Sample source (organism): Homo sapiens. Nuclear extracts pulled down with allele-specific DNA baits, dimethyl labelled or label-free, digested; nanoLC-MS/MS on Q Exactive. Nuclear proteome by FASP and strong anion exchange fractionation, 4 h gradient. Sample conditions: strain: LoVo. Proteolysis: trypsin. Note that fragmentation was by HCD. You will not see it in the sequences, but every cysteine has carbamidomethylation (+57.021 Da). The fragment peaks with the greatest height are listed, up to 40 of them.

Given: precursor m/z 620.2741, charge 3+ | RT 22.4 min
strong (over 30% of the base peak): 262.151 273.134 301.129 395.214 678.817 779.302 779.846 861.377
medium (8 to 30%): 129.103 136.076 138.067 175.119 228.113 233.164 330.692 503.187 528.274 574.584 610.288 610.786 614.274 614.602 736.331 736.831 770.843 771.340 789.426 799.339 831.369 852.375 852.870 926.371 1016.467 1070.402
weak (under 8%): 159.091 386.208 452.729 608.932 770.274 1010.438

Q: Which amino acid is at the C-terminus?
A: Arginine (R).

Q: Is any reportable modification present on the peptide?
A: No, there is none to report.

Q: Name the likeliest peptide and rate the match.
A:
1. HYSDHWEDERLESR 99%

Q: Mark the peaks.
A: y6++ at 395.214; y12++ at 779.846; y10++ at 678.817; y13++ at 861.377; a2 at 273.134; b2 at 301.129; y2 at 262.151; precursor-NH3+++ at 614.602; b4 at 503.187; b8 at 1070.402; y13-NH3++ at 852.870; y12-NH3++ at 771.340; precursor-H2O+++ at 614.274; y6 at 789.426; y1 at 175.119; y11++ M+1 at 736.831; b12++ at 799.339; imm Y at 136.076; y9++ M+1 at 610.786; y13+++ at 574.584; y9++ at 610.288; y11++ at 736.331; y8-NH3 at 1016.467; int(ERLE) at 528.274; y5++ at 330.692; y13-H2O++ at 852.375; y12-H2O++ at 770.843; y7++ at 452.729; imm W at 159.091; y6-H2O++ at 386.208